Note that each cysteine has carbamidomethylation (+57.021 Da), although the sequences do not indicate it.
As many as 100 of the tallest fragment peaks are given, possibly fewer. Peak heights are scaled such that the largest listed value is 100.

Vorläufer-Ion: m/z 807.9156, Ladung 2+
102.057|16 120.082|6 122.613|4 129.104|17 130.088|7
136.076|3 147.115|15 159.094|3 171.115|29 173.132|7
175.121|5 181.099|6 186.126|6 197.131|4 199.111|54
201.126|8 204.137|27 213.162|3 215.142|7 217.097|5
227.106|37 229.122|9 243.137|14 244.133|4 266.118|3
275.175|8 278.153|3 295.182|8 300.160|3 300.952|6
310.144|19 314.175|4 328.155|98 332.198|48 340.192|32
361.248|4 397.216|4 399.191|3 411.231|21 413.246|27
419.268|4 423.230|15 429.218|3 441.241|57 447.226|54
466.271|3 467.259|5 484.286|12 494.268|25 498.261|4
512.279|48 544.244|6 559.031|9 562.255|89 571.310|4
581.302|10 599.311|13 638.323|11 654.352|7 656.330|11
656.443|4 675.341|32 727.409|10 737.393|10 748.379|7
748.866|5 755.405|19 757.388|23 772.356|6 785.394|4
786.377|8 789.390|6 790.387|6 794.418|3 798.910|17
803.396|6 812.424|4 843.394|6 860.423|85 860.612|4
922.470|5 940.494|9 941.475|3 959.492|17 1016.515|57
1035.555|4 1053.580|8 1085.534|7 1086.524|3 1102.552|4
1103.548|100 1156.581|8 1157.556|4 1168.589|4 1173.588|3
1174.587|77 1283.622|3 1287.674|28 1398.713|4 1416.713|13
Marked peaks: y1 147.115; y2 204.137; y3 275.175; y4 332.198; y5 447.226; y6 562.255; y7 675.341; y8 803.396; y9 860.423; y10 959.492; y11 1016.515; y12 1103.548; y13 1174.587; y14 1287.674; y15 1416.713; y16^2 757.388; b2 199.111; b3 328.155; b4 441.241; b5 512.279; b6 599.311; b7 656.330; b8 755.405; b9 812.424; b10 940.494; b11 1053.580; b13 1283.622; y1-18 129.104; y1-17 130.088; y2-18 186.126; y5-18 429.218; y6-18 544.244; y8-18 785.394; y8-17 786.377; y9-17 843.394; y10-18 941.475; y12-18 1085.534; y12-17 1086.524; y13-18 1156.581; y13-17 1157.556; y15-18 1398.713; y16-18^2 748.379; b2-18 181.099; b3-18 310.144; b4-18 423.230; b5-18 494.268; b6-18 581.302; b7-18 638.323; b8-18 737.393; b9-18 794.418; b10-18 922.470; b11-18 1035.555; a2 171.115; a3 300.160; a4 413.246; a5 484.286; a8 727.409; p-18^2 798.910; internal-LN(deam)-28 201.126; internal-EL-28 215.142; internal-PE 227.106; internal-LN(deam) 229.122; internal-EL 243.137; internal-SGV 244.133; internal-ELA 314.175; internal-PEL 340.192; internal-PELA 411.231; internal-PELAS 498.261; Imm-E 102.057
Potential peptides: {"TPELASGVGQLN(deam)DGAGK": "confident, 99%"}
PTMs: deamidation on N12
Chemical formula: C67H111N19O27
Calculated monoisotopic mass: 1613.7897 Da
Explained intensity: 91%
Bonds covered: 16 of 16
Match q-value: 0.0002
Neutral mass: 1613.817 Da

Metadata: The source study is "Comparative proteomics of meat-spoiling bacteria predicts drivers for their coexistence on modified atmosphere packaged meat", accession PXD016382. Recorded for this sample: material: bacterial cells; medium: meat simulation medium; time: exponential growth phase. enzyme=trypsin. Setup: Q Exactive HF-X, HCD.